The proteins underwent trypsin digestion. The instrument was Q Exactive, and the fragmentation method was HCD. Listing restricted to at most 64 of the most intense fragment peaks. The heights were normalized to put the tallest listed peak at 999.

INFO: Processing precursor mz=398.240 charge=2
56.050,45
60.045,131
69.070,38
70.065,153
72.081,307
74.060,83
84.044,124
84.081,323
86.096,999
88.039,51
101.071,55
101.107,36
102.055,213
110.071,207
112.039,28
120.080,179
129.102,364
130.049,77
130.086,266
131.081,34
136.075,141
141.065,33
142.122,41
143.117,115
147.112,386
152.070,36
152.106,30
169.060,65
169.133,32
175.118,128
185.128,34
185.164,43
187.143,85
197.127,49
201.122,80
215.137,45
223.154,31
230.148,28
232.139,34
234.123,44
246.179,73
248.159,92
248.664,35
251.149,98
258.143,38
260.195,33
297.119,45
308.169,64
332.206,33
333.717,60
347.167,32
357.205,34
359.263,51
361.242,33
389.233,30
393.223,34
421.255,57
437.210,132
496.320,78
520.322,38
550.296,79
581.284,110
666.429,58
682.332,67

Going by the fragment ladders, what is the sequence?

Neutral mass 794.465 Da (precursor m/z 398.240, 2+).

The y-ion series, read from the C-terminus, with a start of 19.018 (water plus a proton):
y1 147.112: +128.094 = K
y2 246.179: +99.067 = V
y3 359.263: +113.084 = L/I
y4 496.320: +137.057 = H
y6 666.429: +170.109 = a gap, perhaps A + V, or G + L/I
End of the y ladder to MH+: 129.04 = E

b ions read from the N-terminal end; the starting point is a proton (1.007):
b? 437.210: +436.203 = an unread stretch
b? 550.296: +113.086 = L/I
From the last b ion to the whole peptide (MH+, less water): 227.17 = a gap, perhaps K + V

Together the steps give E[170.109 Da]HLVK, with each open stretch written as its mass. Each L may be isoleucine.

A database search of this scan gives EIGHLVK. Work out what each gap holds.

- IG: calculated 170.106, observed 170.109
Peptide mass: 794.465 Da (calculated).

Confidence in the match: 99%
Assigned peaks: 72.081 [immonium V]; 84.044 [immonium E-H2O]; 84.081 [immonium K-NH3]; 86.096 [immonium L/I]; 101.107 [immonium K]; 102.055 [a1]; 110.071 [immonium H]; 129.102 [y1-H2O]; 130.086 [y1-NH3]; 147.112 [y1]; 215.137 [a2]; 223.154 [HL-CO internal]; 246.179 [y2]; 248.664 [y4(2+)]; 251.149 [HL internal]; 308.169 [IGH internal]; 333.717 [y6(2+)]; 359.263 [y3]; 389.233 [precursor-H2O(2+)]; 421.255 [IGHL internal]; 437.210 [b4]; 496.320 [y4]; 550.296 [b5]; 666.429 [y6]